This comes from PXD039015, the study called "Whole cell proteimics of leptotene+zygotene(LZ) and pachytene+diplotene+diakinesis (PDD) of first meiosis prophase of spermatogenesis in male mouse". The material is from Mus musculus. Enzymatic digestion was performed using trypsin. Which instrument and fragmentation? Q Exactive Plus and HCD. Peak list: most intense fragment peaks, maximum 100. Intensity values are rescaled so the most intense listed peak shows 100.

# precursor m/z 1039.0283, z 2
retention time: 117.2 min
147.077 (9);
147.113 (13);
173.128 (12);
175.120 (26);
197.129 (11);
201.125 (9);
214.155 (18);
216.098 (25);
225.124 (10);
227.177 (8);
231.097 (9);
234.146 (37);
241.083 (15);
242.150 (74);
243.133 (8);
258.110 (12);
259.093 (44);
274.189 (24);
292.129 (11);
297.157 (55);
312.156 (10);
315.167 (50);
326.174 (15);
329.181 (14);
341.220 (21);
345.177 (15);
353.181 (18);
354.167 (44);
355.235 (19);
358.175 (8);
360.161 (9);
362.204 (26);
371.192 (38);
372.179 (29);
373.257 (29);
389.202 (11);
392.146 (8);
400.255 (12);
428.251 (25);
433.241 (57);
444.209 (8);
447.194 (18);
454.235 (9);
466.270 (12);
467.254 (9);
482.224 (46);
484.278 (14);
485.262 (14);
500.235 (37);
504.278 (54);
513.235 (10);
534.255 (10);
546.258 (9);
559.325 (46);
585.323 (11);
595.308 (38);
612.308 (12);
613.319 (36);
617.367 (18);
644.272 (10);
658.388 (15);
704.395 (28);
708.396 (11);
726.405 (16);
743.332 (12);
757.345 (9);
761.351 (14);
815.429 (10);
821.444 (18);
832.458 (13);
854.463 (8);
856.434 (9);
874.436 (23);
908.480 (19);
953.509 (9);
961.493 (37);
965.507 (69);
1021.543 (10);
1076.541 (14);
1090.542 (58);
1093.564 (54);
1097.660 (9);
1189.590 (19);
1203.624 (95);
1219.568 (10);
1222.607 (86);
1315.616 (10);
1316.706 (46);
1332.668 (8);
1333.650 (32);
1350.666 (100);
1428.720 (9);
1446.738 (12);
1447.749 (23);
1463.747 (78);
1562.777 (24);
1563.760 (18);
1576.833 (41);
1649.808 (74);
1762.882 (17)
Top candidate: VSQISDMILEEQSLAAQSK (confident)
Modifications: none
Theoretical neutral mass: 2076.0409 Da
Matched intensity: 41%
Bonds covered: 16 of 18
Source protein: Kinesin-like protein KIF11 (Kif11, Q6P9P6)
Location: 599-617
Explained peaks:
y1+: 147.113
y2+: 234.146
y3+: 362.204
y4+: 433.241
y5+: 504.278
y6+: 617.367
y7+: 704.395
y8+: 832.458
y9+: 961.493
y10+: 1090.542
y11+: 1203.624
y12+: 1316.706
y13+: 1447.749
y14+: 1562.777
y15+: 1649.808
y16+: 1762.882
b3+: 315.167
b4+: 428.251
b7+: 761.351
b8+: 874.436
y3-NH3+: 345.177
y8-NH3+: 815.429
b3-H2O+: 297.157
a4+: 400.255
int(SQI): 329.181
int(LEE-H2O): 354.167
int(AAQS): 358.175
int(DMI): 360.161
int(LEE): 372.179
int(QISD): 444.209
int(ISDM): 447.194
int(ILEE): 485.262
int(LEEQ): 500.235